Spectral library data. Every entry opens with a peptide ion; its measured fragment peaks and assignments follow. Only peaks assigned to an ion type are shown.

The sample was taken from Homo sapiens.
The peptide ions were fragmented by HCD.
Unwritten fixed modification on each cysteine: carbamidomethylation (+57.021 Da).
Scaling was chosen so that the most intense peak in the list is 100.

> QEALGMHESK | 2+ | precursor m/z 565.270
    879.365/8 b(8)-NH3
    872.433/45 y(8)
    801.387/24 y(7)
    749.346/8 b(7)-H2O
    688.302/72 y(6)
    556.759/54 precursor-NH3++
    556.265/63 precursor-H2O++
    500.249/19 y(4)
    482.227/8 b(5)-NH3
    375.174/9 b(7)-H2O++
    363.189/8 y(3)
    345.177/8 y(3)-H2O
    329.145/8 b(3)
    312.118/9 b(3)-NH3
    311.136/9 b(3)-H2O
    267.110/9 internal HE
    258.108/11 b(2)
    241.082/21 b(2)-NH3
    240.098/21 b(2)-H2O
    234.146/50 y(2)
    230.114/11 a(2)
    147.113/42 y(1)
    130.087/33 y(1)-NH3
    129.103/100 y(1)-H2O
    110.072/87 immonium H
Confidence: 99%